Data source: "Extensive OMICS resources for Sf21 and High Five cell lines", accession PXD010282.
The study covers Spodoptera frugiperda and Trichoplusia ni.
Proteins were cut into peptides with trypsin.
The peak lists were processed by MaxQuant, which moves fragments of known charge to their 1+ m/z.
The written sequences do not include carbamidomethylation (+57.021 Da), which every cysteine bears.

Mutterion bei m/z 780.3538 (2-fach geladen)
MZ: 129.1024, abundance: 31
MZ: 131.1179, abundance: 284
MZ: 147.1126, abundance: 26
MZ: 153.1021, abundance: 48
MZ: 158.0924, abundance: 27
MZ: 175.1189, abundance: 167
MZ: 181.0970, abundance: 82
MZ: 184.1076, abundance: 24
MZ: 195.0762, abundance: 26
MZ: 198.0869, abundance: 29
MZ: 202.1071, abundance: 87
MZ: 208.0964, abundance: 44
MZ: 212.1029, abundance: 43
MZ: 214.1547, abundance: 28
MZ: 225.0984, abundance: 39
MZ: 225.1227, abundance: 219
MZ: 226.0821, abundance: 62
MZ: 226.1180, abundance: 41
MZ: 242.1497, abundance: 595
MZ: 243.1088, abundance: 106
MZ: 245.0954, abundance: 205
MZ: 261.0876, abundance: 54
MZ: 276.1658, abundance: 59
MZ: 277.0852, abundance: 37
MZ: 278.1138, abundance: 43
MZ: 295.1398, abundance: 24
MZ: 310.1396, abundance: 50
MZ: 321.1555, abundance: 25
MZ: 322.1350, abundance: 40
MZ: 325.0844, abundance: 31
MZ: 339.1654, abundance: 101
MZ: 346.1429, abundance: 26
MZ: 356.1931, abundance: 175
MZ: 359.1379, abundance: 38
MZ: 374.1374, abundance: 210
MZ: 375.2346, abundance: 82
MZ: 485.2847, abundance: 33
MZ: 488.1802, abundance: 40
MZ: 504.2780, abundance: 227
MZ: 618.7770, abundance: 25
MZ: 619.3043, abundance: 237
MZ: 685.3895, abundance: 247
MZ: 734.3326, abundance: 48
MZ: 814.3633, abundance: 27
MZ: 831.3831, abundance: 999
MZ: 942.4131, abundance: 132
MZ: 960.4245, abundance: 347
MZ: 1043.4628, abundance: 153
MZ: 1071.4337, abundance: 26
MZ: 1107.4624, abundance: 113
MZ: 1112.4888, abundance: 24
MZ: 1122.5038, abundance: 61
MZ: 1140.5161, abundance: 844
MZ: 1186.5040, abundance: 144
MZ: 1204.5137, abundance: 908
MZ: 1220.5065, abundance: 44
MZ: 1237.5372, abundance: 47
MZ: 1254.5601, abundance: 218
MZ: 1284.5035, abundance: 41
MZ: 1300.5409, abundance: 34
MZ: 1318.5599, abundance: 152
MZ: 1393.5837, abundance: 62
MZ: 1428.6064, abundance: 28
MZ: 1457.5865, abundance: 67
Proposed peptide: LQNPM[+15.9949]EPDDEVTR (99%)
Mods: oxidation on M5
Formula: C63H102N18O26S
Calculated monoisotopic mass: 1558.6933 Da
Mass error: -0.2 ppm
Share of listed intensity explained: 79%
Backbone bonds with an ion: 11 of 12
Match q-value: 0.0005
Neutral mass: 1558.693 Da
Stretches of unproven order: L1-Q2
What each peak is:
MZ: 129.1024, abundance: 31, label: none
MZ: 131.1179, abundance: 284, label: none
MZ: 147.1126, abundance: 26, label: none
MZ: 153.1021, abundance: 48, label: none
MZ: 158.0924, abundance: 27, label: y1-NH3
MZ: 175.1189, abundance: 167, label: y1
MZ: 181.0970, abundance: 82, label: none
MZ: 184.1076, abundance: 24, label: internal NP-CO
MZ: 195.0762, abundance: 26, label: none
MZ: 198.0869, abundance: 29, label: none
MZ: 202.1071, abundance: 87, label: none
MZ: 208.0964, abundance: 44, label: none
MZ: 212.1029, abundance: 43, label: internal NP
MZ: 214.1547, abundance: 28, label: a2
MZ: 225.0984, abundance: 39, label: none
MZ: 225.1227, abundance: 219, label: b2-NH3
MZ: 226.0821, abundance: 62, label: none
MZ: 226.1180, abundance: 41, label: none
MZ: 242.1497, abundance: 595, label: b2
MZ: 243.1088, abundance: 106, label: internal QN
MZ: 245.0954, abundance: 205, label: internal PM[+15.9949]
MZ: 261.0876, abundance: 54, label: none
MZ: 276.1658, abundance: 59, label: y2
MZ: 277.0852, abundance: 37, label: internal M[+15.9949]E
MZ: 278.1138, abundance: 43, label: none
MZ: 295.1398, abundance: 24, label: none
MZ: 310.1396, abundance: 50, label: none
MZ: 321.1555, abundance: 25, label: none
MZ: 322.1350, abundance: 40, label: none
MZ: 325.0844, abundance: 31, label: none
MZ: 339.1654, abundance: 101, label: b3-NH3
MZ: 346.1429, abundance: 26, label: none
MZ: 356.1931, abundance: 175, label: b3
MZ: 359.1379, abundance: 38, label: internal NPM[+15.9949]
MZ: 374.1374, abundance: 210, label: internal PM[+15.9949]E
MZ: 375.2346, abundance: 82, label: y3
MZ: 485.2847, abundance: 33, label: none
MZ: 488.1802, abundance: 40, label: internal NPM[+15.9949]E
MZ: 504.2780, abundance: 227, label: y4
MZ: 618.7770, abundance: 25, label: none
MZ: 619.3043, abundance: 237, label: y5
MZ: 685.3895, abundance: 247, label: none
MZ: 734.3326, abundance: 48, label: y6
MZ: 814.3633, abundance: 27, label: y7-NH3
MZ: 831.3831, abundance: 999, label: y7
MZ: 942.4131, abundance: 132, label: y8-H2O
MZ: 960.4245, abundance: 347, label: y8
MZ: 1043.4628, abundance: 153, label: y9-CH4SO
MZ: 1071.4337, abundance: 26, label: none
MZ: 1107.4624, abundance: 113, label: y9
MZ: 1112.4888, abundance: 24, label: none
MZ: 1122.5038, abundance: 61, label: none
MZ: 1140.5161, abundance: 844, label: y10-CH4SO
MZ: 1186.5040, abundance: 144, label: y10-H2O
MZ: 1204.5137, abundance: 908, label: y10
MZ: 1220.5065, abundance: 44, label: none
MZ: 1237.5372, abundance: 47, label: none
MZ: 1254.5601, abundance: 218, label: y11-CH4SO
MZ: 1284.5035, abundance: 41, label: none
MZ: 1300.5409, abundance: 34, label: y11-H2O
MZ: 1318.5599, abundance: 152, label: y11
MZ: 1393.5837, abundance: 62, label: none
MZ: 1428.6064, abundance: 28, label: y12-H2O
MZ: 1457.5865, abundance: 67, label: none